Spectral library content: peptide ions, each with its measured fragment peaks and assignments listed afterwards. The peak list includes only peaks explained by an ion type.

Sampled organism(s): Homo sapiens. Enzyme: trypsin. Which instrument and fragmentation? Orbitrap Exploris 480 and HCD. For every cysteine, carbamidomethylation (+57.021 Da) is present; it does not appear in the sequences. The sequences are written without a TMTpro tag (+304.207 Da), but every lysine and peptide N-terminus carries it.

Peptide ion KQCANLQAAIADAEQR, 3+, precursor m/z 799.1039
[175.1185, 57] y1,
[286.1505, 15] y2-17,
[303.1768, 80] y2,
[305.2139, 28] intact tag,
[433.2896, 18] b2(2+),
[503.2556, 100] y4,
[513.3047, 27] b3(2+),
[548.8239, 18] b4(2+),
[605.8445, 91] b5(2+),
[618.2807, 25] y5,
[662.3869, 59] b6(2+),
[689.3193, 41] y6,
[726.4163, 65] b7(2+),
[761.9337, 38] b8(2+),
[788.9407, 14] b9-17(2+),
[793.4274, 18] precursor-17(3+),
[797.4527, 72] b9(2+),
[802.4037, 36] y7,
[873.4398, 61] y8,
[944.4764, 77] y9,
[1072.5363, 55] y10,
[1185.6096, 31] y11,
[1299.6659, 28] y12,
[1370.6975, 14] y13,
[1530.7216, 16] y14
Conf.: 0.99

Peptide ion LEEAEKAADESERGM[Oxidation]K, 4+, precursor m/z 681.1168
[305.2138, 18] intact tag,
[418.2977, 8] b1,
[451.3188, 14] y1,
[546.8010, 29] y7-64(2+),
[547.3395, 7] b2,
[578.7999, 20] y7(2+),
[636.3140, 7] y8(2+),
[654.8860, 10] b6(2+),
[665.1182, 88] precursor-64(4+),
[665.3688, 100] precursor-64(4+)+i,
[676.3826, 8] b3,
[690.4056, 10] b7(2+),
[725.9219, 8] b8(2+),
[783.4354, 24] b9(2+),
[847.9565, 8] b10(2+),
[876.4602, 8] b5
Conf.: 0.99

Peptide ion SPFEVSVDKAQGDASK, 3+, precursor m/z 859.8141
[120.0805, 32] imm. F,
[305.2134, 92] intact tag,
[392.2452, 100] b1,
[451.3185, 73] y1,
[538.3494, 28] y2,
[609.3879, 67] y3,
[636.3667, 25] b3,
[706.9191, 27] y8(2+),
[765.4080, 39] b4,
[781.4309, 48] y5,
[799.4551, 41] b9(2+),
[834.9741, 23] b10(2+),
[853.8115, 42] precursor-18(3+),
[864.4752, 24] b5,
[899.0019, 20] b11(2+),
[909.4933, 20] y6,
[980.5281, 31] y7,
[1093.6017, 33] y15(2+),
[1165.6019, 29] b8
Conf.: 0.99

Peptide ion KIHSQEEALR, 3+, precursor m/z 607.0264
[110.0709, 21] imm. H,
[175.1184, 100] y1,
[305.2137, 28] intact tag,
[359.2390, 34] y3,
[369.2608, 26] b1(2+),
[425.8025, 18] b2(2+),
[488.2811, 27] y4,
[494.3321, 25] b3(2+),
[730.9190, 24] b7(2+),
[745.3799, 14] y6,
[766.4370, 22] b8(2+),
[832.4127, 56] y7,
[969.4720, 64] y8,
[1082.5563, 48] y9
Conf.: 0.99

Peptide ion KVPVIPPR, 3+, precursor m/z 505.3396
[175.1185, 36] y1,
[255.1445, 22] y2-17,
[305.2136, 19] intact tag,
[352.1972, 67] y3-17,
[369.2236, 70] y3,
[369.2607, 36] b1(2+),
[418.7952, 48] b2(2+),
[482.3074, 15] y4,
[516.8555, 59] b4(2+),
[573.3969, 33] b5(2+),
[678.4289, 100] y6,
[777.4957, 25] y7
Conf.: 0.99